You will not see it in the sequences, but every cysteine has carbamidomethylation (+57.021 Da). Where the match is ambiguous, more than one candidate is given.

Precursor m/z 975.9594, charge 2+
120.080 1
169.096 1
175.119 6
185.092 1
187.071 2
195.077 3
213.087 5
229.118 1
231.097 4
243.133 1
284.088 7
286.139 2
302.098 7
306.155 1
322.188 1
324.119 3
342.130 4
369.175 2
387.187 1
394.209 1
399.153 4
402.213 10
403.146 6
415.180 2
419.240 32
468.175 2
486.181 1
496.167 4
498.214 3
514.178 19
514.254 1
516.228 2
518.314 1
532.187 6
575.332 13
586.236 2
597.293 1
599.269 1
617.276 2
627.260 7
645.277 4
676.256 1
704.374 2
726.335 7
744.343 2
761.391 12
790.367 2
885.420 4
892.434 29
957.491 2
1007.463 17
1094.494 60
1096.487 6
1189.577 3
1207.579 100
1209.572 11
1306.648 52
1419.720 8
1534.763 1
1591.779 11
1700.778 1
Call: ETEGDLVLSDMGEGVPFR - confident
Modified residues: none; Precursor mass error: +0.1 ppm; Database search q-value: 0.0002
Assignments: 175.119 [y1 +R], 322.188 [y2 +F], 419.240 [y3 +P], 518.314 [y4 +V], 575.332 [y5 +G], 704.374 [y6 +E], 761.391 [y7 +G], 892.434 [y8 +M], 1007.463 [y9 +D], 1094.494 [y10 +S], 1207.579 [y11 +L], 1306.648 [y12 +V], 1419.720 [y13 +L], 1534.763 [y14 +D], 1591.779 [y15 +G], 231.097 [b2 +ET], 532.187 [b5 +EGD], 645.277 [b6 +L], 744.343 [b7 +V], 402.213 [y3-NH3], 1189.577 [y11-H2O], 213.087 [b2-H2O], 342.130 [b3-H2O], 399.153 [b4-H2O], 514.178 [b5-H2O], 627.260 [b6-H2O], 726.335 [b7-H2O], 617.276 [a6], 187.071 [internal EG], 229.118 [internal DL], 284.088 [internal EGD-H2O], 286.139 [internal GDL], 302.098 [internal EGD], 403.146 [internal TEGD], 415.180 [internal EGDL], 120.080 [imm F]

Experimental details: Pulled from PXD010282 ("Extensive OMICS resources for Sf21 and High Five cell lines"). Organisms in this study: Spodoptera frugiperda and Trichoplusia ni. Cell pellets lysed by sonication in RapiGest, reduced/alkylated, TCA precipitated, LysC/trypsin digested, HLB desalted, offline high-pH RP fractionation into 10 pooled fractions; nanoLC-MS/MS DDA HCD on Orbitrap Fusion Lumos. Sample conditions: strain: High Five; material: cells; extract: tryptic peptides, high pH reversed-phase prefractionated; method: MaxQuant Andromeda peak list, HCD FTMS. Digest: trypsin. These are deconvoluted peaks, so an ion of higher charge, the precursor included, can appear at its 1+ m/z.